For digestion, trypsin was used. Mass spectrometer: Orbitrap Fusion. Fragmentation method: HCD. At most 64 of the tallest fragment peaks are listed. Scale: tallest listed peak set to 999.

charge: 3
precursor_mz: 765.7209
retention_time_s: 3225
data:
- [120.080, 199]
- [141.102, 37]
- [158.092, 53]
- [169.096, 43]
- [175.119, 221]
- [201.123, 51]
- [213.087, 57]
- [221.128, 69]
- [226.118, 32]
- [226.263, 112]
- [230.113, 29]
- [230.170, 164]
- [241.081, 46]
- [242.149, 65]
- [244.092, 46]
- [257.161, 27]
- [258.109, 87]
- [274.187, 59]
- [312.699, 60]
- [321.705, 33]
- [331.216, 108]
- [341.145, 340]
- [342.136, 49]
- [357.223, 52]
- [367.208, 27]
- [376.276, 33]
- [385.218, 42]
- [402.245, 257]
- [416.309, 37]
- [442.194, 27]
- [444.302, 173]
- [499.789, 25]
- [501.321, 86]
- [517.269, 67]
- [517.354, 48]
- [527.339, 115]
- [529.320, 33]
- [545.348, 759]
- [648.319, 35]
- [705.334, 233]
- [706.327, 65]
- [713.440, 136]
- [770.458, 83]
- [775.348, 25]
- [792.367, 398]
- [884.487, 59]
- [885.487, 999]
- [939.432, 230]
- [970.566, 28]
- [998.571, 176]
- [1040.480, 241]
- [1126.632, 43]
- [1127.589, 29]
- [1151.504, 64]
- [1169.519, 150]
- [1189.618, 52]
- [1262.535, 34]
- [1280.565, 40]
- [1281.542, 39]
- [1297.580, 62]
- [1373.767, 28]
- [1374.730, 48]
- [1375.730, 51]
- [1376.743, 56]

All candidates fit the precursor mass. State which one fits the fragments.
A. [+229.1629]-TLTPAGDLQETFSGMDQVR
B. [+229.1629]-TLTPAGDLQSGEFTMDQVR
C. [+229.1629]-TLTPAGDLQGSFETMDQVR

Option: A; peptide: [+229.1629]-TLTPAGDLQETFSGMDQVR.

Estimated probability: 0.99
Identified fragments:
  175.12 y1
  274.19 y2
  402.25 y3
  517.27 y4
  648.32 y5
  705.33 y6
  792.37 y7
  939.43 y8
  1040.48 y9
  1169.52 y10
  1297.58 y11
  331.22 b1
  444.30 b2
  545.35 b3
  713.44 b5
  770.46 b6
  885.49 b7
  998.57 b8
  1126.63 b9
  158.09 y1-NH3
  257.16 y2-NH3
  385.22 y3-NH3
  1151.50 y10-H2O
  1280.57 y11-NH3
  527.34 b3-H2O
  416.31 a2
  517.35 a3
  141.10 internal PA-CO
  169.10 internal PA
  226.12 internal PAG
  230.11 internal QE-CO
  242.15 internal LQ
  244.09 internal DQ
  258.11 internal QE
  341.15 internal PAGD
  120.08 F immonium
  230.17 tag ion